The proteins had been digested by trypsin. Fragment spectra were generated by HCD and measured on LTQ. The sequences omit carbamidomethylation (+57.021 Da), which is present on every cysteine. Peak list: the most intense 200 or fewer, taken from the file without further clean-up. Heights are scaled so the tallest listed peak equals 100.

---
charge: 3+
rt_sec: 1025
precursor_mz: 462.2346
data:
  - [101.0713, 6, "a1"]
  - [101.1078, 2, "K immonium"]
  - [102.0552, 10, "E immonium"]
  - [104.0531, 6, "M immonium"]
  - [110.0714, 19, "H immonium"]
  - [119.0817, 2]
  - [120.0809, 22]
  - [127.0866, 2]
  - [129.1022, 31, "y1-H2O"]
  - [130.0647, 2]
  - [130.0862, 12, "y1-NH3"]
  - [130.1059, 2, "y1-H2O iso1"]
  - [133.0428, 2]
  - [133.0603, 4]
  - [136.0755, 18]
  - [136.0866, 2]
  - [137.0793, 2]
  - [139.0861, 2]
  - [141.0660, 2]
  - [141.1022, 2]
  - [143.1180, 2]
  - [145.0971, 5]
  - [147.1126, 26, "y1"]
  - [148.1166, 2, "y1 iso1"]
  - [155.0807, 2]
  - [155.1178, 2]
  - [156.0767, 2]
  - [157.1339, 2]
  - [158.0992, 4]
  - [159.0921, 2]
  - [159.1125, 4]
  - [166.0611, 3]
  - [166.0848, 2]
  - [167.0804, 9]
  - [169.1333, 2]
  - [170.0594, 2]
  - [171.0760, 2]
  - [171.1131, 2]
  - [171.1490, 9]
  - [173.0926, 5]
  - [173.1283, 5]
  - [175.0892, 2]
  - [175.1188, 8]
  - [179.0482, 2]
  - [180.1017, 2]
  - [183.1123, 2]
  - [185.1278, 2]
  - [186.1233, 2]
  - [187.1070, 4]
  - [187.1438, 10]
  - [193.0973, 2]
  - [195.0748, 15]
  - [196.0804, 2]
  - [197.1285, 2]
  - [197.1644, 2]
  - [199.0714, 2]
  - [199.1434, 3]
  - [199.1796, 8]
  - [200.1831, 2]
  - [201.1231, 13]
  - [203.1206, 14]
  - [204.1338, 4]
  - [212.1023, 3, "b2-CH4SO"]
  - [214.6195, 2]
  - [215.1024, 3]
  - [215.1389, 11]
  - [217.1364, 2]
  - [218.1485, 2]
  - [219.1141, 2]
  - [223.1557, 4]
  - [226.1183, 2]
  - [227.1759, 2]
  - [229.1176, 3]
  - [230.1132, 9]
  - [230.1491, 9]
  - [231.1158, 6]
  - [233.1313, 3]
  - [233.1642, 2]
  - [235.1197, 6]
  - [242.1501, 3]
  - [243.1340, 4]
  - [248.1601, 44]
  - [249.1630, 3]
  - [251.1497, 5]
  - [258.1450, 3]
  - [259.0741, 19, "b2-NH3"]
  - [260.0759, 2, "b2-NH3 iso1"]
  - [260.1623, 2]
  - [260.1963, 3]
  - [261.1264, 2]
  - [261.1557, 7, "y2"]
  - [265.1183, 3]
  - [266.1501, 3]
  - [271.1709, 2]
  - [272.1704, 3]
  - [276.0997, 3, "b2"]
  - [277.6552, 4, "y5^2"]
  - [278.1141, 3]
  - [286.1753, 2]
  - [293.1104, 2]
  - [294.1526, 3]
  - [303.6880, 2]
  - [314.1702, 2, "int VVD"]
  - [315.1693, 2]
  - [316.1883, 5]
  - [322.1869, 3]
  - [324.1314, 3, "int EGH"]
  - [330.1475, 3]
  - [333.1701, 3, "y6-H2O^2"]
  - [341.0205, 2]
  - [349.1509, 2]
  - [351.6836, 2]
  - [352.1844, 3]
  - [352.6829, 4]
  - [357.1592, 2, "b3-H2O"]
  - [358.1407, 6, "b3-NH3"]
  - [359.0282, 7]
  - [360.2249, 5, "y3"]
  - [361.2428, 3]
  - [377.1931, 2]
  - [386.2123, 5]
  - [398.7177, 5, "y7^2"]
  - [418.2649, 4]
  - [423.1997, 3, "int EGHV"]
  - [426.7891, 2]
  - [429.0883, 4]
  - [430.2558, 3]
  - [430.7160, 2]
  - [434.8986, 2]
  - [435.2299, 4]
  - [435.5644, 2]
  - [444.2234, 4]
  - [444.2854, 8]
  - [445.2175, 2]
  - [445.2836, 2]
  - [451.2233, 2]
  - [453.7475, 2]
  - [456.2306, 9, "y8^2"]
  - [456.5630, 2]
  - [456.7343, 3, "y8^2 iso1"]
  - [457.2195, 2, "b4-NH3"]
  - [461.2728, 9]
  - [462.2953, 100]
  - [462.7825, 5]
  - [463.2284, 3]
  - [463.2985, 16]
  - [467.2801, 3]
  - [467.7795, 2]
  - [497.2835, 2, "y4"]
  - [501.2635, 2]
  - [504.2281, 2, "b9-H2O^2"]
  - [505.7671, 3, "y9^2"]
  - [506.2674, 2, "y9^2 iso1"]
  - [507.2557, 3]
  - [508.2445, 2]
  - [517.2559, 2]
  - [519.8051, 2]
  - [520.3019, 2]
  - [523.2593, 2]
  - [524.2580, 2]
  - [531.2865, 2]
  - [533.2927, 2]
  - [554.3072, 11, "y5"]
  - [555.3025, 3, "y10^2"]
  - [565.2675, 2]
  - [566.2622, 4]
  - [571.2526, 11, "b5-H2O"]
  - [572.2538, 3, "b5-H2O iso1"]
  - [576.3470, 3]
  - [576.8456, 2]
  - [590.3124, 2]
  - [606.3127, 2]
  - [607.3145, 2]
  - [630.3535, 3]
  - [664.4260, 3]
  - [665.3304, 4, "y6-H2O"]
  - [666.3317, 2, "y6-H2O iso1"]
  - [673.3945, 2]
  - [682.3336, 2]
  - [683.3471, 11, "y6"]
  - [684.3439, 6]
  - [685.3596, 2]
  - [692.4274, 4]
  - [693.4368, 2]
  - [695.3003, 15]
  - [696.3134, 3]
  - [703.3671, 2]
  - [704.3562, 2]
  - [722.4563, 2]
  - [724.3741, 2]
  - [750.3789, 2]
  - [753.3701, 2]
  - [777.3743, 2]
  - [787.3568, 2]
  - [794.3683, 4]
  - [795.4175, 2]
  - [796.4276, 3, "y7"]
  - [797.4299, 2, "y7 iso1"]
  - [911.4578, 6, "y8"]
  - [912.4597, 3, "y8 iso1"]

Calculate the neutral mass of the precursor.
1383.682 Da, calculated as (m/z − 1.00728) × 3.

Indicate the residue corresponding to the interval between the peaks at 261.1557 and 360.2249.
The peaks are 99.0692 apart, matching valine (V) with residue mass 99.0684.

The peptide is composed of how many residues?
The peptide has 12 residues.

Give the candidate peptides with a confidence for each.
QM(+15.99)VVDIEGHVNK
Estimated confidence: near certain

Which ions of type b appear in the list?
b2.

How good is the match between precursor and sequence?
Taking 462.2345 as the calculated m/z, the error equals +0.2 ppm.